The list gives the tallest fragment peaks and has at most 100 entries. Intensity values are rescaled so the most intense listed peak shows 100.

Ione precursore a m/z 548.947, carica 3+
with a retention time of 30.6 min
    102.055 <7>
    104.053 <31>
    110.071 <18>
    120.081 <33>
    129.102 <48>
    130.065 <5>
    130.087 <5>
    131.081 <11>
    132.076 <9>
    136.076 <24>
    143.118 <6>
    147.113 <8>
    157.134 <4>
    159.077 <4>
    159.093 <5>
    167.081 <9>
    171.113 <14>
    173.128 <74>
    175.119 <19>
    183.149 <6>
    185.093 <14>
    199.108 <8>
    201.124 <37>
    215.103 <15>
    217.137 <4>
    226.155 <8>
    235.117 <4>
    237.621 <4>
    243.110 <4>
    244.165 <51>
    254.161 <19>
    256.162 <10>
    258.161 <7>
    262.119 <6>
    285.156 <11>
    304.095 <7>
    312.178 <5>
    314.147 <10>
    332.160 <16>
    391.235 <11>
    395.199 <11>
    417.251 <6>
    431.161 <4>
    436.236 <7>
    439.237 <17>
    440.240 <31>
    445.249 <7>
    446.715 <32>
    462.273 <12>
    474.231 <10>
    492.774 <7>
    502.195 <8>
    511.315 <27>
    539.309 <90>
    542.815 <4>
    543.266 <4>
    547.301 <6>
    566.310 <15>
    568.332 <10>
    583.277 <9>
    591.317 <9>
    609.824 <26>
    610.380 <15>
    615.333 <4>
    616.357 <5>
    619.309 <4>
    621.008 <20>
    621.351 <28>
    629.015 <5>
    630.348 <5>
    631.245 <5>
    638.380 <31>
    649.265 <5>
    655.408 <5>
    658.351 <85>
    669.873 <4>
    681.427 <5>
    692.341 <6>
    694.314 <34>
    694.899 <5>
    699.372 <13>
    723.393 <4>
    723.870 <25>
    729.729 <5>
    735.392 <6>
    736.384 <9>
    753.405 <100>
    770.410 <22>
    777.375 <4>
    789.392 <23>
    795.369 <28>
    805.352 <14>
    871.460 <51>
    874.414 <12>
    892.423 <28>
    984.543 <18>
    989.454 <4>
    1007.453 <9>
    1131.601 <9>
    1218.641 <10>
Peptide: RPWVVDPTCEAFPK
Probability: 0.99
Elemental formula: C76H113N19O20S; Intensity explained: 46%; Backbone bonds with an ion: 12 of 13; Species: Akkermansia muciniphila; Observed mass: 1643.819 Da; Stretches of unproven order: R1-P2
Peaks accounted for:
mz,ion
147.113,y1
244.165,y2
391.235,y3
462.273,y4
591.317,y5
694.314,y6
795.369,y7
892.423,y8
446.715,y8^2
1007.453,y9
254.161,b2
440.240,b3
539.309,b4
638.380,b5
753.405,b6
129.102,y1-18
130.087,y1-17
226.155,y2-18
445.249,y4-17
874.414,y8-18
621.351,b5-17
735.392,b6-18
736.384,b6-17
583.277,b10-18^2
511.315,a4
610.380,a5
543.266,precursor-17^3
304.095,int. CEA
431.161,int. PTCE
502.195,int. PTCEA
649.265,int. PTCEAF
102.055,immonium E
120.081,immonium F
159.093,immonium W

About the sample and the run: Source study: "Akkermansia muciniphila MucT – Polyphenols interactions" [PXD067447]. The sample is from Akkermansia muciniphila ATCC BAA-835. Sample conditions: strain: MucT (ATCC BAA-835); material: cells; medium: basal medium; treatment: vehicle control; time: 12 h. Enzyme: trypsin. Mass spectrometer: Orbitrap Exploris 480. Fragmentation method: HCD.